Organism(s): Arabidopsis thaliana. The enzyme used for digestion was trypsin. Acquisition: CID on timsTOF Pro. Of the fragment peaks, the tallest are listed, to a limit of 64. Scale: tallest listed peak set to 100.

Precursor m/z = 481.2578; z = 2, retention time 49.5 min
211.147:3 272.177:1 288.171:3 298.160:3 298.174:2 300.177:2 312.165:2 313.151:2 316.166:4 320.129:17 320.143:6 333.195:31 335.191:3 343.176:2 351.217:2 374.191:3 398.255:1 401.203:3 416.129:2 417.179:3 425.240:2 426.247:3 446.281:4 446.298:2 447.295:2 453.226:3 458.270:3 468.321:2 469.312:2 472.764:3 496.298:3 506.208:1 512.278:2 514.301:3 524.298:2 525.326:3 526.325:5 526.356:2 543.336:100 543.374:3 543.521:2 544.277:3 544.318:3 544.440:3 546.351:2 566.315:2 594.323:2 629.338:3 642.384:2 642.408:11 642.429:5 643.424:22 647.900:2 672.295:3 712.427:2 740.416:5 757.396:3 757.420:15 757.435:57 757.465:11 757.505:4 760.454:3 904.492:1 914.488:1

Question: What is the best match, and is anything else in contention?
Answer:
- GFDVPLWK (confidence 0.99)

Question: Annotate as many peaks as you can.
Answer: 333.195 y2 | 446.281 y3 | 543.336 y4 | 642.408 y5 | 757.435 y6 | 904.492 y7 | 320.129 b3 | 629.338 b6 | 316.166 y2-NH3 | 525.326 y4-H2O | 740.416 y6-NH3 | 211.147 int. PL | 496.298 int. VPLW